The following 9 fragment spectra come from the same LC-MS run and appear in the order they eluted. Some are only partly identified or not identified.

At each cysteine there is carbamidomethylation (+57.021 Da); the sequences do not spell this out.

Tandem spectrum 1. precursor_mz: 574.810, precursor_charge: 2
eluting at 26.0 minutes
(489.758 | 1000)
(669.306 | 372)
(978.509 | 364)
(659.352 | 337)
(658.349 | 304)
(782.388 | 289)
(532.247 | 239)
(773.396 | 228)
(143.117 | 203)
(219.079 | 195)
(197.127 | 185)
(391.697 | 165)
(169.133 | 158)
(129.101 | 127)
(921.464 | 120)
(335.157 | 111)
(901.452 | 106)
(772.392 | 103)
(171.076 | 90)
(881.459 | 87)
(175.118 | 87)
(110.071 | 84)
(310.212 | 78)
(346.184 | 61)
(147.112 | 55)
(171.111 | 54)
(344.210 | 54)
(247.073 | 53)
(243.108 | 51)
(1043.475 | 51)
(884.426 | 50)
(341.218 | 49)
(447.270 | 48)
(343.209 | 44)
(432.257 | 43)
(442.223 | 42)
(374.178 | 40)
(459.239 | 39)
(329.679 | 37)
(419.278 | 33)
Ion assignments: y1 +R = 175.118, y3 +GN = 346.184, y5 +GE = 532.247, y6 +H = 669.306, y6 2+ = 335.157, y7 +L = 782.388, y7 2+ = 391.697, y8 +V = 881.459, y9 +P = 978.509, y9 2+ = 489.758, b2 +AV = 171.111, a2 = 143.117, internal VP-CO = 169.133, internal VP = 197.127, internal PVL = 310.212, internal PVLH = 447.270, H immonium = 110.071
Assignment: AVPVLHGEGNR (0.99)
Theoretical neutral mass: 1147.6098 Da; Share of listed intensity explained: 61%; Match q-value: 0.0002

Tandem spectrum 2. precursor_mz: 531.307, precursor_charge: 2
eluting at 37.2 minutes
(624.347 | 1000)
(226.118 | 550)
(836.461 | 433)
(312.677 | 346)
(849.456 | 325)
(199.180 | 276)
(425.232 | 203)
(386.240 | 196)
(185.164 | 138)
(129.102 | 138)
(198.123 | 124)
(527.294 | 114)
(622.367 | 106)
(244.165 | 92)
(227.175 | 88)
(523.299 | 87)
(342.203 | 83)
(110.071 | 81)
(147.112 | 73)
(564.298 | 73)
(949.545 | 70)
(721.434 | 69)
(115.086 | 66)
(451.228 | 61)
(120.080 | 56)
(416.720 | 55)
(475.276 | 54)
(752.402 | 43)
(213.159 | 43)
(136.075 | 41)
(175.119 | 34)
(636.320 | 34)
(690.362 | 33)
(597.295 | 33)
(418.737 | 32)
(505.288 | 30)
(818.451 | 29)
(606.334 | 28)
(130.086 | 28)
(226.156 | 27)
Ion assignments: y1 +R = 175.119, y5 = 527.294, y6 +P = 624.347, y6 2+ = 312.677, y7 +Q = 752.402, y8 +P = 849.456, y8 2+ = 425.232, b2 +VL = 213.159, y6-H2O = 606.334, y8-NH3 2+ = 416.720, a2 = 185.164, internal PQ-CO = 198.123, internal PQ = 226.118
Assignment: VLPQPPGTPR (0.99)
Theoretical neutral mass: 1060.6029 Da; Share of listed intensity explained: 56%; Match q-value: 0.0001

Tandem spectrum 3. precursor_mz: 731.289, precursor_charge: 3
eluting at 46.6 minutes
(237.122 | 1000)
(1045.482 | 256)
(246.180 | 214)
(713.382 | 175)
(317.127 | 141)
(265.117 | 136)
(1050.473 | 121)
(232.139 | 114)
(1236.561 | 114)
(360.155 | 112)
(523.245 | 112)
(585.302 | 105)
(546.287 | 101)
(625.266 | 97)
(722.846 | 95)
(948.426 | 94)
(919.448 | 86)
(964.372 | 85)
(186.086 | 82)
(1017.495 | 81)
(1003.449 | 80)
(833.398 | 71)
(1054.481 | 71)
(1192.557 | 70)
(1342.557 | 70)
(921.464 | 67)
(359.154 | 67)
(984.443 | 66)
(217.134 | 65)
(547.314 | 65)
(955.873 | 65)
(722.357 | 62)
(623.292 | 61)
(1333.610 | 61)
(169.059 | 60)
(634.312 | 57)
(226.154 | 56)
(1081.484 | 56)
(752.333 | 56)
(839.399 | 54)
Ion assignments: y2 +VK = 246.180, y5 +MMD = 623.292, y6 +E = 752.333, y11 = 1342.557, y16 2+ = 964.372, b2 +TY = 265.117, y16-NH3 2+ = 955.873, a2 = 237.122
Assignment: TYEGMMHSSCQQEMMDVK (0.90)
Theoretical neutral mass: 2190.8513 Da; Share of listed intensity explained: 37%; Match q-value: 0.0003

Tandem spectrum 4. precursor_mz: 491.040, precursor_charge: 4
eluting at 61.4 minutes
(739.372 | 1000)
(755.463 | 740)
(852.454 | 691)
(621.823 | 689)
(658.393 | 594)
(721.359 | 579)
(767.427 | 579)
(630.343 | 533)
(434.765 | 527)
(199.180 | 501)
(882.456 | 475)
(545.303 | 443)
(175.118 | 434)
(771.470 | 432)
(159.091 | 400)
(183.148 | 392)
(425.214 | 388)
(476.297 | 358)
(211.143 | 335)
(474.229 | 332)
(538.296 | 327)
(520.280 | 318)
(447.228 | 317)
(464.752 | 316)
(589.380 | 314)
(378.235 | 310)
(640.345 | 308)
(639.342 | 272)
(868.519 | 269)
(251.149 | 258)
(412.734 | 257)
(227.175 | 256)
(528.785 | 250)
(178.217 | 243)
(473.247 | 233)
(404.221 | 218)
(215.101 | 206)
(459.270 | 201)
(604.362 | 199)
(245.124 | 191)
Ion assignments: y7 = 755.463, y7 2+ = 378.235, y12 2+ = 630.343, b4 = 476.297, b5 +L = 589.380, b4-NH3 = 459.270
Assignment: KPLHLISSSDKPGLDLLK (0.90)
Theoretical neutral mass: 1960.1357 Da; Share of listed intensity explained: 16%; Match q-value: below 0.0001

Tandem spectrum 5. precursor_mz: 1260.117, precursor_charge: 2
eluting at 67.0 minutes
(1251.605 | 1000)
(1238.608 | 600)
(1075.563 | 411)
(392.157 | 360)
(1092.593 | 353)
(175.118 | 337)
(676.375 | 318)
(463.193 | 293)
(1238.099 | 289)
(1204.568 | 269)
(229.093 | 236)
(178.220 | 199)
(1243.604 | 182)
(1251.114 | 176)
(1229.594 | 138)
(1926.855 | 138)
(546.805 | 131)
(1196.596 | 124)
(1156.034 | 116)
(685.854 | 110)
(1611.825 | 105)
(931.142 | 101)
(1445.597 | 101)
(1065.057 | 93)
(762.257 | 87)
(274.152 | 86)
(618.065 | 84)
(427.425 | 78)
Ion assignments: y1 +R = 175.118, y5 = 676.375, y8 +PYR = 1092.593, b2 +NN = 229.093, b3 +Y = 392.157, b4 +A = 463.193, y8-NH3 = 1075.563, precursor-H2O 2+ = 1251.114, precursor-NH3 2+ = 1251.605
Assignment: NNYALNTTATYAEPYRPIQYR (0.90)
Theoretical neutral mass: 2518.2241 Da; Share of listed intensity explained: 53%; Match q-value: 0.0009

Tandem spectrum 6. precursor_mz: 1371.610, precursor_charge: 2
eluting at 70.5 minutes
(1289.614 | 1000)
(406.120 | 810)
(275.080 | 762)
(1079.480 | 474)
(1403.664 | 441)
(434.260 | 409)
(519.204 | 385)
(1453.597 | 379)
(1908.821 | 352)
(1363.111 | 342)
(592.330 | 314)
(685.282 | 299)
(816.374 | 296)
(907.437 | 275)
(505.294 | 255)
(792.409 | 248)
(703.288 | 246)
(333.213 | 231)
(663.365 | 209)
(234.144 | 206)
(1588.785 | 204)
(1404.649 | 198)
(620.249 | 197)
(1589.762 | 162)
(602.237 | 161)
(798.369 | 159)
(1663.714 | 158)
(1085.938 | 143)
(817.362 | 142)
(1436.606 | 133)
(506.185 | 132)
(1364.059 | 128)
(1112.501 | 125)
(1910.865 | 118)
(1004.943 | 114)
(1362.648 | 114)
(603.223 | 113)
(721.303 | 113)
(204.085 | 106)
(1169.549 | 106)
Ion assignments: y2 +SK = 234.144, y3 +V = 333.213, y4 +T = 434.260, y5 +A = 505.294, y6 +S = 592.330, y7 +A = 663.365, y8 +E = 792.409, y9 +D = 907.437, y11 +GD = 1079.480, y13 +PL = 1289.614, y14 +N = 1403.664, y16 +GK = 1588.785, y18 +CC = 1908.821, y21 2+ +TTI = 1112.501, b2 +NC = 275.080, b3 +M = 406.120, b4 +L = 519.204, b5 +T = 620.249, b6 +T = 721.303, b12 = 1453.597, b14 +PL = 1663.714, b5-H2O = 602.237, b5-NH3 = 603.223, b6-H2O = 703.288, b7-H2O = 816.374, b7-NH3 = 817.362, precursor-NH3 2+ = 1363.111, internal CCGK = 506.185
Assignment: NCMLTTICCGKNPLGDDEASATVSK (0.99)
Theoretical neutral mass: 2741.2129 Da; Share of listed intensity explained: 83%; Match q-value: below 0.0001

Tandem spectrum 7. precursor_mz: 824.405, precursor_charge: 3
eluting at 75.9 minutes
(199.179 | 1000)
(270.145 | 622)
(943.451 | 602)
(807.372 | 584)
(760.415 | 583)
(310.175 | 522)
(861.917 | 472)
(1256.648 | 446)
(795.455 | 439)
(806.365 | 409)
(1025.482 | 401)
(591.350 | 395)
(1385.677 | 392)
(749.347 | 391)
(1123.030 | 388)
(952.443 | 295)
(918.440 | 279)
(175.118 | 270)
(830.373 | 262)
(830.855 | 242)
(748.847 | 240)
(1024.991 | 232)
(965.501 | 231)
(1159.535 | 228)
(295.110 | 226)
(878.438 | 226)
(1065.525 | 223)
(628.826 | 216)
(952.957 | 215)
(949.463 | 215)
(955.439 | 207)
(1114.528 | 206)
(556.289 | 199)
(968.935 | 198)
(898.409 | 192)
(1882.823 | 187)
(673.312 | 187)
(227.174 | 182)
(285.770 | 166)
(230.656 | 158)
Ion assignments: y2 +YK = 310.175, y6 = 878.438, y7 +A = 949.463, y17 2+ = 1065.525, y18 2+ +D = 1123.030, b2 +LI = 227.174, b12 = 1385.677, b15 2+ +HAE = 861.917, b16 2+ +Y = 943.451, b17 2+ +Y = 1024.991, y18-NH3 2+ = 1114.528, a2 = 199.179
Assignment: LIDNISSREEIDHAEYYLYK (0.90)
Theoretical neutral mass: 2470.2016 Da; Share of listed intensity explained: 35%; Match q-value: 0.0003

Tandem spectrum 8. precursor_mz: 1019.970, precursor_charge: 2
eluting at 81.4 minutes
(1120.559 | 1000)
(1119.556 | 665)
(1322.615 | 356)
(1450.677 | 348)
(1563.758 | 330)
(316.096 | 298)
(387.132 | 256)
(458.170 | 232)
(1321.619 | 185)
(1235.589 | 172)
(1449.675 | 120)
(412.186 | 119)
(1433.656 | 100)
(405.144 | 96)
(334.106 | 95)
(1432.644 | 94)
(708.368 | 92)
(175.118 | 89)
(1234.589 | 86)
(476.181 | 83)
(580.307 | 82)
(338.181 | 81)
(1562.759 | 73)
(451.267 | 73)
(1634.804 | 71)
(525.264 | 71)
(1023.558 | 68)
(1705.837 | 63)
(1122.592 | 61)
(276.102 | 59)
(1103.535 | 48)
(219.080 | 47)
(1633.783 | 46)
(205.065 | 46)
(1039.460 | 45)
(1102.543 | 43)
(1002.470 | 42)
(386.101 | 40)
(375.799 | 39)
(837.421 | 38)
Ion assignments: y1 +R = 175.118, y9 = 1120.559, y12 +WKE = 1563.758, y13 +A = 1634.804, b2 +M[Oxidation]Q = 276.102, b3 +E = 405.144, b4 +A = 476.181, y9-H2O = 1102.543, y9-NH3 = 1103.535, b3-H2O = 387.132, b4-CH4SO = 412.186, b4-H2O = 458.170
Assignment: M[Oxidation]QEAWKEPAEDCLFLR (0.90)
Theoretical neutral mass: 2037.9288 Da; Share of listed intensity explained: 41%; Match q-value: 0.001
Probably co-isolated: EGM[Oxidation]AALQSDPWQQELYR/2 at m/z 1019.47, with b3 = 334.106, y2 = 338.181, y3 = 451.267, y4 = 580.307, y5 = 708.368, y8 = 1119.556, y9 = 1234.589, y10 = 1321.619, y11 = 1449.675, y12 = 1562.759

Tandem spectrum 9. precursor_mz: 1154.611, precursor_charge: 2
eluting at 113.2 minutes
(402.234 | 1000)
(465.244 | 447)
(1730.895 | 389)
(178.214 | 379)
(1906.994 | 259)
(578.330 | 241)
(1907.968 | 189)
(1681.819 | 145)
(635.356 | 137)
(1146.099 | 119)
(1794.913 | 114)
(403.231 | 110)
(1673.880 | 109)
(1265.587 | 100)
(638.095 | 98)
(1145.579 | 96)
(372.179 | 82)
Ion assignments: y4 = 402.234, y16 = 1673.880, y17 +G = 1730.895, b4 = 465.244, b5 +I = 578.330, b6 +G = 635.356, b18 = 1906.994, precursor-NH3 2+ = 1146.099
Assignment: EVVHIGPGINTYAVDDLLPGTK (0.60)

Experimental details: This one is from Homo sapiens. The sample: material: retinal pigment epithelium, organelle-enriched fraction; clinical group: early AMD (Minnesota Grading System stage 2). Proteins were proteolysed with trypsin. The measurements were made on Orbitrap Fusion Lumos.